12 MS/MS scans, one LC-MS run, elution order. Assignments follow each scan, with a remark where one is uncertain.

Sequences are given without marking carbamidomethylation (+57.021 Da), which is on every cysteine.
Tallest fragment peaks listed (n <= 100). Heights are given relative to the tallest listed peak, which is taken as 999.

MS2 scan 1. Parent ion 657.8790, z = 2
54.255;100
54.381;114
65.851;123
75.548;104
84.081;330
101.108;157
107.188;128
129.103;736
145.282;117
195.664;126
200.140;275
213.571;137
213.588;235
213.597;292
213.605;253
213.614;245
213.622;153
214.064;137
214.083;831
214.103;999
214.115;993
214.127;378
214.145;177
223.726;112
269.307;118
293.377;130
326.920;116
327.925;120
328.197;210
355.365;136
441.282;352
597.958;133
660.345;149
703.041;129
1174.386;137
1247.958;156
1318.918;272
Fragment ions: 660.345 y6; 200.140 b2; 328.197 b3; 441.282 b4; 101.108 a1; 84.081 immonium K-NH3
Likeliest peptide: KAQITIQNSVGR - 0.90

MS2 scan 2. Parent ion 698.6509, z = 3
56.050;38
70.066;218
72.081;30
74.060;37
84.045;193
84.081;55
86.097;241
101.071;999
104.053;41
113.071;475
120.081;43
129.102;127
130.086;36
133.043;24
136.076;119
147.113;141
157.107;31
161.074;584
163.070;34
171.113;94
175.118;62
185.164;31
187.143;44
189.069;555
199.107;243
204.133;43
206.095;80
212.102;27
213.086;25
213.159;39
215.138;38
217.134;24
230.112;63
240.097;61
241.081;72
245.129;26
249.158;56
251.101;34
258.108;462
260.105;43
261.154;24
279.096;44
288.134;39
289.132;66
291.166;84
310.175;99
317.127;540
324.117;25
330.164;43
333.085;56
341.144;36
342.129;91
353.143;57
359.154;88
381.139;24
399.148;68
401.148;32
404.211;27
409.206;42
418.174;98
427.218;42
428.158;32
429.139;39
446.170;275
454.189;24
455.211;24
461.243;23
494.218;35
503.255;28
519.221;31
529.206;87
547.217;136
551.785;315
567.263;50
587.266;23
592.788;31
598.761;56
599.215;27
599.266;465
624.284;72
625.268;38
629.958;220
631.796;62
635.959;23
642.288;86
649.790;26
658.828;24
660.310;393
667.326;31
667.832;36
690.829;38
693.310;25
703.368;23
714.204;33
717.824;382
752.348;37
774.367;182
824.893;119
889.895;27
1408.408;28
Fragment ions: 147.113 y1; 74.060 y1(2+); 204.133 y2; 291.166 y3; 503.255 y10(2+); 551.785 y11(2+); 631.796 y12(2+); 717.824 y14(2+); 774.367 y15(2+); 824.893 y16(2+); 635.959 y18(3+); 189.069 b2; 317.127 b3; 446.170 b4; 547.217 b5; 129.102 y1-H2O; 130.086 y1-NH3; 428.158 b4-H2O; 429.139 b4-NH3; 529.206 b5-H2O; 642.288 b6-H2O; 161.074 a2; 289.132 a3; 418.174 a4; 519.221 a5; 187.143 int. TL-CO; 215.138 int. TL; 230.112 int. QE-CO; 240.097 int. QE-H2O; 258.108 int. QE; 260.105 int. MQ; 330.164 int. TLD; 333.085 int. DGC; 341.144 int. QET-H2O; 359.154 int. QET; 70.066 immonium P; 84.045 immonium E-H2O; 84.081 immonium K-NH3; 86.097 immonium L/I; 101.071 immonium Q; 104.053 immonium M; 133.043 immonium C(cam); 136.076 immonium Y
Likeliest peptide: GMQETLDGCPPRPGYGSSGK - 0.99

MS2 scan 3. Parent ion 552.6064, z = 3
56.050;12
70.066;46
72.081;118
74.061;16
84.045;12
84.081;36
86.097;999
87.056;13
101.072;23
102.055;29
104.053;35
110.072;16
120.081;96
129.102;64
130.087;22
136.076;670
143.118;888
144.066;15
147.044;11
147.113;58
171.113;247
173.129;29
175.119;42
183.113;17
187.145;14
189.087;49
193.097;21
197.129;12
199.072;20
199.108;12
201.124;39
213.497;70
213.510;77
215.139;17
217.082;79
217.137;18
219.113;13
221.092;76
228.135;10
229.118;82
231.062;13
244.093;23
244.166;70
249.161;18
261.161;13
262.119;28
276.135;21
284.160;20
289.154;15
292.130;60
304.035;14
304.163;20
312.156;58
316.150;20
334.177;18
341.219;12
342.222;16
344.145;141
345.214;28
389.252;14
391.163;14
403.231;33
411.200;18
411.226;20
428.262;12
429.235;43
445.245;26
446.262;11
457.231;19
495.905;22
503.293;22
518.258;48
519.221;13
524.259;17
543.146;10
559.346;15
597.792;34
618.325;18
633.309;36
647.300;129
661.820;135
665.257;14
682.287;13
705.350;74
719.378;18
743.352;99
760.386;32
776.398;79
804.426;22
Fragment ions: 147.113 y1; 74.061 y1(2+); 389.252 y3; 503.293 y4; 618.325 y5; 705.350 y6; 804.426 y7; 524.259 y9(2+); 597.792 y10(2+); 633.309 y11(2+); 661.820 y12(2+); 743.352 y13(2+); 495.905 y13(3+); 171.113 b2; 334.177 b3; 129.102 y1-H2O; 130.087 y1-NH3; 143.118 a2; 193.097 int. YG-CO; 201.124 int. EV-CO; 219.113 int. AF; 221.092 int. YG; 229.118 int. EV; 244.093 int. NE; 262.119 int. FN; 276.135 int. GAF; 292.130 int. YGA; 316.150 int. EVS; 391.163 int. FNE; 72.081 immonium V; 84.045 immonium E-H2O; 84.081 immonium K-NH3; 86.097 immonium L/I; 87.056 immonium N; 102.055 immonium E; 120.081 immonium F; 136.076 immonium Y
Likeliest peptide: GLYGAFNEVSDNNKK - 0.99

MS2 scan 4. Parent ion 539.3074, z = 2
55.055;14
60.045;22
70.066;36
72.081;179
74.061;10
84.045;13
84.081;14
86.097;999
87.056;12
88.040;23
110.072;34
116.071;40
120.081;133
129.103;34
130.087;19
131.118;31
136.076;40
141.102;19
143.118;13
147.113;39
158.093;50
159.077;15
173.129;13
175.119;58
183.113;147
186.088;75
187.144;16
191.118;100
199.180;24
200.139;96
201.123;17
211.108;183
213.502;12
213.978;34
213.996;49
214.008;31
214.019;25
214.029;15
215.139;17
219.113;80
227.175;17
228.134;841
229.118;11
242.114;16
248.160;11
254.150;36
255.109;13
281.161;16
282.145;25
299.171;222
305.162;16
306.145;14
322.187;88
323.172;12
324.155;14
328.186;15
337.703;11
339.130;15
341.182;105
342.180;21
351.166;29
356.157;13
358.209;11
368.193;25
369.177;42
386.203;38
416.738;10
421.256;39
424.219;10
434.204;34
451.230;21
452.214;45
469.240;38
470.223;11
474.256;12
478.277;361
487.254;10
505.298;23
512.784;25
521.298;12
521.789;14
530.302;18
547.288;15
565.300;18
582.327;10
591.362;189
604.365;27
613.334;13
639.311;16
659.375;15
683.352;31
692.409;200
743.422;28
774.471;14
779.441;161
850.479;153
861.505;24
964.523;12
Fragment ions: 175.119 y1; 322.187 y2; 421.256 y3; 478.277 y4; 591.362 y5; 692.409 y6; 779.441 y7; 850.479 y8; 964.523 y9; 228.134 b2; 299.171 b3; 386.203 b4; 487.254 b5; 158.093 y1-NH3; 305.162 y2-NH3; 337.703 y6-H2O(2+); 416.738 y8-H2O(2+); 474.256 y9-NH3(2+); 211.108 b2-NH3; 281.161 b3-H2O; 282.145 b3-NH3; 368.193 b4-H2O; 369.177 b4-NH3; 469.240 b5-H2O; 470.223 b5-NH3; 582.327 b6-H2O; 200.139 a2; 358.209 a4; 530.302 precursor-H2O(2+); 159.077 int. AS; 186.088 int. NA; 187.144 int. TI-CO; 215.139 int. TI; 60.045 immonium S; 72.081 immonium V; 74.061 immonium T; 86.097 immonium L/I; 87.056 immonium N; 120.081 immonium F
Likeliest peptide: LNASTIGVFR - 0.99

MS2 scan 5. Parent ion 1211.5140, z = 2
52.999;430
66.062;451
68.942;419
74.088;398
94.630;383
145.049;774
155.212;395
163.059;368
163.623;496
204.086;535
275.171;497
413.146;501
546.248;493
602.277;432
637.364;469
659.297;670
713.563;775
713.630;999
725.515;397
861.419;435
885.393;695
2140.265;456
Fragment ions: 275.171 y2; 602.277 y5; 659.297 y6; 885.393 y8; 413.146 b3-H2O
Likeliest peptide: EWDAAGNMNNVYTAPEGPDDQK - 0.60

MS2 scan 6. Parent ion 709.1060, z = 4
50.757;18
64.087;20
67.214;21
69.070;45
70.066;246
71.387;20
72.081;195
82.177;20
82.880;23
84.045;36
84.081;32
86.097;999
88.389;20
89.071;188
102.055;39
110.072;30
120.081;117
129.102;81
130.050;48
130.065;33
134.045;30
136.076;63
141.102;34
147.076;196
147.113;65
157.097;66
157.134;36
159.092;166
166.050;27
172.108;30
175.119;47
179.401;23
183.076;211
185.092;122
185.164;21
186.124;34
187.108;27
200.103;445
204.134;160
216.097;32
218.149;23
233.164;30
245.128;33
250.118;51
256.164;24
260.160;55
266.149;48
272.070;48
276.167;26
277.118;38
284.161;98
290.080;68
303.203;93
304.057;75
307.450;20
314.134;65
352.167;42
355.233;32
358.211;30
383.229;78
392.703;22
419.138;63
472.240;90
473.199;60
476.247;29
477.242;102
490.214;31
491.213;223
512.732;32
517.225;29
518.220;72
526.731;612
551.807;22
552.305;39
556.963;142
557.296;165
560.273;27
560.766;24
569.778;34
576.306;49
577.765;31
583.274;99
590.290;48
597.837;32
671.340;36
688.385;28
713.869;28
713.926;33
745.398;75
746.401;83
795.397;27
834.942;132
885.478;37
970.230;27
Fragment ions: 147.113 y1; 204.134 y2; 303.203 y3; 885.478 y8; 834.942 y15(2+); 556.963 y15(3+); 490.214 b5; 352.167 b7(2+); 491.213 b9(2+); 526.731 b10(2+); 583.274 b11(2+); 129.102 y1-H2O; 186.124 y2-H2O; 187.108 y2-NH3; 518.220 b10-NH3(2+); 157.097 int. VG; 185.092 int. PS; 266.149 int. PSV-H2O; 284.161 int. PSV; 383.229 int. PSVV; 70.066 immonium P; 72.081 immonium V; 84.045 immonium E-H2O; 84.081 immonium K-NH3; 86.097 immonium L/I; 102.055 immonium E; 110.072 immonium H; 136.076 immonium Y; 159.092 immonium W; 557.296 y15(3+)+i
Likeliest peptide: TGHGHVNYDAIPSVVYTHPEVAWVGK - 0.90

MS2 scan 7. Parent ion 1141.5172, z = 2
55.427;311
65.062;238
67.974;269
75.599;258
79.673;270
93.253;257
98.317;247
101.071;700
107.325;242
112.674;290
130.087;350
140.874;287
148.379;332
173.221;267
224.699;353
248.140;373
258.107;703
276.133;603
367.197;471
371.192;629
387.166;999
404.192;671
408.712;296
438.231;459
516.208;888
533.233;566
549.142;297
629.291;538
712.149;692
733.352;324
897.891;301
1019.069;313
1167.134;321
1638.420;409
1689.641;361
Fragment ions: 367.197 y3; 438.231 y4; 276.133 b2; 404.192 b3; 533.233 b4; 733.352 b6; 130.087 y1-NH3; 387.166 b3-NH3; 516.208 b4-NH3; 629.291 b5-NH3; 101.071 a1; 248.140 a2; 258.107 int. QE; 371.192 int. QEL
Likeliest peptide: QFQELSSYVSGPYDQDAGYK - 0.90

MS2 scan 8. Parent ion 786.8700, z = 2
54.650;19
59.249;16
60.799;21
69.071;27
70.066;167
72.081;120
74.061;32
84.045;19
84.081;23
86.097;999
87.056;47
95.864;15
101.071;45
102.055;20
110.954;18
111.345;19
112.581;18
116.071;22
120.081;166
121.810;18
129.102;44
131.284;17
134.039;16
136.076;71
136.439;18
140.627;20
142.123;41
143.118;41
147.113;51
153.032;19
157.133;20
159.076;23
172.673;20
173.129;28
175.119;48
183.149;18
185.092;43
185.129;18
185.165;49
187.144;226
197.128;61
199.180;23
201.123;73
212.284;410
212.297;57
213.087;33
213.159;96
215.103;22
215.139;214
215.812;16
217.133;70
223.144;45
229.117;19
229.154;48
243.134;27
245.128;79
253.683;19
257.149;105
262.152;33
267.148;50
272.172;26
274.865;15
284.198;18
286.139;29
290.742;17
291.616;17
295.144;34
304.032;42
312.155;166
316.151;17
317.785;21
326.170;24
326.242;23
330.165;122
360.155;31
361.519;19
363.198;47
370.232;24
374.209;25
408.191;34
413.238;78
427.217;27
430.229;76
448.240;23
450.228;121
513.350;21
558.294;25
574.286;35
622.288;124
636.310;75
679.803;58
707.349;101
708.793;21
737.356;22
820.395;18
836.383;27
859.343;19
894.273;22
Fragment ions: 175.119 y1; 262.152 y2; 363.198 y3; 450.228 y4; 636.310 y5; 707.349 y6; 836.383 y7; 622.288 y10(2+); 679.803 y11(2+); 215.139 b2; 330.165 b3; 427.217 b4; 574.286 b5; 737.356 b6; 245.128 y2-NH3; 197.128 b2-H2O; 312.155 b3-H2O; 187.144 a2; 185.092 int. DP-CO; 213.087 int. DP; 360.155 int. DPF; 408.191 int. PFY; 70.066 immonium P; 74.061 immonium T; 84.045 immonium E-H2O; 86.097 immonium L/I; 102.055 immonium E; 120.081 immonium F; 136.076 immonium Y
Likeliest peptide: ITDPFYEAWSTSR - 0.99

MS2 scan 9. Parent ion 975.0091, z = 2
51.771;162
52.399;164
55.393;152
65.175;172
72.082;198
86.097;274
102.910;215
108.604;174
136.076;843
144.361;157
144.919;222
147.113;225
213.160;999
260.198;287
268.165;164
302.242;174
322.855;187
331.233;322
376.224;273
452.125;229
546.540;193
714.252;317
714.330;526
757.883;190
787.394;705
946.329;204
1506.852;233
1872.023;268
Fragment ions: 147.113 y1; 260.198 y2; 331.233 y3; 787.394 y15(2+); 213.160 b2; 376.224 b3; 268.165 int. PGI; 72.082 immonium V; 86.097 immonium L/I; 136.076 immonium Y
Likeliest peptide: VLYPGIQETASTDGWALK - 0.90

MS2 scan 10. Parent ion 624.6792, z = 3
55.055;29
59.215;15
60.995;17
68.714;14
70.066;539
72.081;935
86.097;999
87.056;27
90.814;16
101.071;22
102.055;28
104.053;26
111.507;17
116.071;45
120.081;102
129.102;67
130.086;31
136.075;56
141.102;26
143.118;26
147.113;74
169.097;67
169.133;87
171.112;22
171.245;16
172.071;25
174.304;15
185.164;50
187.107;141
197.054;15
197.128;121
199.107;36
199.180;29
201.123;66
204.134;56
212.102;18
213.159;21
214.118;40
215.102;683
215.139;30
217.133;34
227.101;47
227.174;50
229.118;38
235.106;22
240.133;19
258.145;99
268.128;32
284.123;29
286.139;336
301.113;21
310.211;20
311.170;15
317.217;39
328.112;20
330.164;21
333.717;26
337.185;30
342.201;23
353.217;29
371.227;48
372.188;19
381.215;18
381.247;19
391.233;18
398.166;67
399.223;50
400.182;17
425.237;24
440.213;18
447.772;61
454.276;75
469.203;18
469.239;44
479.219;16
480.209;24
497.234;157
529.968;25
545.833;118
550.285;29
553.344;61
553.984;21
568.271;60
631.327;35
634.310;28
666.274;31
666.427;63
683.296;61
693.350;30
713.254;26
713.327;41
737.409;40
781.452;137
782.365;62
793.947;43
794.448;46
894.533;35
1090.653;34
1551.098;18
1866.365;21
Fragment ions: 147.113 y1; 204.134 y2; 317.217 y3; 454.276 y4; 553.344 y5; 666.427 y6; 333.717 y6(2+); 781.452 y7; 391.233 y7(2+); 894.533 y8; 447.772 y8(2+); 1090.653 y10; 545.833 y10(2+); 793.947 y15(2+); 215.102 b2; 286.139 b3; 683.296 b7; 782.365 b8; 129.102 y1-H2O; 130.086 y1-NH3; 268.128 b3-H2O; 666.274 b7-NH3; 187.107 a2; 258.145 a3; 141.102 int. AP-CO; 143.118 int. LG-CO; 169.097 int. AP; 169.133 int. VP-CO; 171.112 int. LG; 172.071 int. GN; 185.164 int. VI-CO; 197.128 int. VP; 199.107 int. PE-CO; 201.123 int. ID-CO; 213.159 int. VI; 214.118 int. NV; 227.101 int. PE; 229.118 int. ID; 284.123 int. DAP; 301.113 int. EGN; 310.211 int. PVI; 311.170 int. NVP; 342.201 int. IDL; 398.166 int. PEGN; 400.182 int. EGNV; 425.237 int. PVID; 497.234 int. PEGNV; 70.066 immonium P; 72.081 immonium V; 86.097 immonium L/I; 87.056 immonium N; 102.055 immonium E; 794.448 y15(2+)+i
Likeliest peptide: VDAPEGNVPVIDLVHLGK - 0.99

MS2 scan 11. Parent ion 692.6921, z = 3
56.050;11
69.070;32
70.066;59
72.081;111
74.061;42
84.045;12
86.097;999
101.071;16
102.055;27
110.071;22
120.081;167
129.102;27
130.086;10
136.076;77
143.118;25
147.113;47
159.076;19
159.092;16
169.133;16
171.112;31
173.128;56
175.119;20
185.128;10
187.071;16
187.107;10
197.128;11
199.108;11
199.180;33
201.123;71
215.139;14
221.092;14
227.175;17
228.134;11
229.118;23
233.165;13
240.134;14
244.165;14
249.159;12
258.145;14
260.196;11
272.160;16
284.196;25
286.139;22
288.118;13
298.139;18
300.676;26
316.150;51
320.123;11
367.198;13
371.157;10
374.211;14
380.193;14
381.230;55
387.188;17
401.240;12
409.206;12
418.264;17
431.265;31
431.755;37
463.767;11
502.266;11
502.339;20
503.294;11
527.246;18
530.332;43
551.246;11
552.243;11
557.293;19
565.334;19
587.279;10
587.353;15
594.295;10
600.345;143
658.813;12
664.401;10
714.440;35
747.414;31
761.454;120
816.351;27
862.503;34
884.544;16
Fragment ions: 147.113 y1; 74.061 y1(2+); 260.196 y2; 418.264 y4; 565.334 y5; 664.401 y6; 761.454 y7; 381.230 y7(2+); 862.503 y8; 431.755 y8(2+); 380.193 b3; 552.243 b5; 816.351 b7; 551.246 b10(2+); 129.102 y1-H2O; 130.086 y1-NH3; 401.240 y4-NH3; 201.123 y4-NH3(2+); 215.139 a2; 143.118 int. GI-CO; 159.076 int. SA; 169.133 int. PV-CO; 171.112 int. GI; 185.128 int. AL; 197.128 int. PV; 199.108 int. TP; 229.118 int. ID; 272.160 int. GIT; 286.139 int. IDG; 387.188 int. DGIT; 502.266 int. PVFSA; 70.066 immonium P; 72.081 immonium V; 84.045 immonium E-H2O; 86.097 immonium L/I; 102.055 immonium E; 110.071 immonium H; 120.081 immonium F; 136.076 immonium Y
Likeliest peptide: LEHGDTYIDGITPVFSALK - 0.99

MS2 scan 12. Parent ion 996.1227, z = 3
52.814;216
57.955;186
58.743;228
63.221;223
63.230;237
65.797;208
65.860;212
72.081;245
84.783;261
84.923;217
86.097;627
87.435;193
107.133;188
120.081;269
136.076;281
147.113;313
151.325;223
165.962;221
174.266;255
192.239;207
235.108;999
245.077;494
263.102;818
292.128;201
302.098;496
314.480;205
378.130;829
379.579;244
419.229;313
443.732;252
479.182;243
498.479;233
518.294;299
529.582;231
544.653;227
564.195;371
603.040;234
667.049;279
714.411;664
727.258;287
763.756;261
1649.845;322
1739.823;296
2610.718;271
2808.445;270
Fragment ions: 147.113 y1; 263.102 b2; 378.130 b3; 564.195 b5; 727.258 b6; 235.108 a2; 292.128 int. GYA; 302.098 int. DEG; 72.081 immonium V; 86.097 immonium L/I; 120.081 immonium F; 136.076 immonium Y
Likeliest peptide: DFDEGYAVFPSGEIAHADVDELSEFVK - 0.60

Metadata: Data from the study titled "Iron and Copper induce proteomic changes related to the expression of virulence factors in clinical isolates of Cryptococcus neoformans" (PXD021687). Taxon: Cryptococcus neoformans VNI. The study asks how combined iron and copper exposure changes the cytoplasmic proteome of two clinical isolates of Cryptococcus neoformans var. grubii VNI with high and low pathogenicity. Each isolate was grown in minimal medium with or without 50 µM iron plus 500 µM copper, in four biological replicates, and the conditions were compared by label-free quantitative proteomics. Sample details: strain: clinical isolate 2807 (VNI); material: cytoplasmic protein extract of yeast cells; medium: minimal medium. Protein cleavage by trypsin. MS used: Q Exactive HF.